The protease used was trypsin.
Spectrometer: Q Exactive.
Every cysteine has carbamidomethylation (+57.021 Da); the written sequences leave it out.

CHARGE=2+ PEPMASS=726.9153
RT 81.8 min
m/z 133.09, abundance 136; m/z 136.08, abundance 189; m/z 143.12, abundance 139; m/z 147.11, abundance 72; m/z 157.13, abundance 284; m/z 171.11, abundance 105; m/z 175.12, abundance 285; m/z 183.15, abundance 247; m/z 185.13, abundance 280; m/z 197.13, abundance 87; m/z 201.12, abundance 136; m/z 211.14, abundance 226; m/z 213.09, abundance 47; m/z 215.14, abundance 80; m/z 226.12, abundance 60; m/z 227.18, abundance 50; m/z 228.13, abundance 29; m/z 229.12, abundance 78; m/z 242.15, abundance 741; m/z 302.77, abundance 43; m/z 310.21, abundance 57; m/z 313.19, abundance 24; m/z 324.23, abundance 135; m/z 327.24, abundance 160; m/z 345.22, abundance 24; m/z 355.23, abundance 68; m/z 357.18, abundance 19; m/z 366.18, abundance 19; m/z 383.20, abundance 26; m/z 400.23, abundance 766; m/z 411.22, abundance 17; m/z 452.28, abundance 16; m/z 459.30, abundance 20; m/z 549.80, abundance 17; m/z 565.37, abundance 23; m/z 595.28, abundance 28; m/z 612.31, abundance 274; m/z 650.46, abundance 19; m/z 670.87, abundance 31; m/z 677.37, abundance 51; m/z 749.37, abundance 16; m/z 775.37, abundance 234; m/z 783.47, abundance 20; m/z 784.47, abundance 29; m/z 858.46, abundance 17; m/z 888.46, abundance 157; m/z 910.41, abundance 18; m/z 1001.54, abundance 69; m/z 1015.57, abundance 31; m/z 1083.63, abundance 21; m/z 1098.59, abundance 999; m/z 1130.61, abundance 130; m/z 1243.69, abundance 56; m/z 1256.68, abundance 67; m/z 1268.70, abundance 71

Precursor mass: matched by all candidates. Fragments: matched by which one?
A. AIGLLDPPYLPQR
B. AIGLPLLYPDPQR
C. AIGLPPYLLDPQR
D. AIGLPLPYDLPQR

Best fit: B
Matched b and y ions: 8 for A, 14 for B, 10 for C and 12 for D.

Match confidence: almost certain, 99%
Peak annotations: {"y(1)": 175.12, "y(3)": 400.23, "y(5)": 612.31, "y(6)": 775.37, "y(7)": 888.46, "y(8)": 1001.54, "y(9)": 1098.59, "y(9)(2+)": 549.80, "y(11)": 1268.70, "b(2)": 185.13, "b(3)": 242.15, "b(4)": 355.23, "b(5)": 452.28, "b(6)": 565.37, "y(3)-NH3": 383.20, "y(5)-NH3": 595.28, "a(2)": 157.13, "a(4)": 327.24, "internal IG-CO": 143.12, "internal IG": 171.11, "internal LP-CO": 183.15, "internal LP": 211.14, "internal PD": 213.09, "internal PQ": 226.12, "internal LL": 227.18, "internal LPL": 324.23, "Y immonium": 136.08}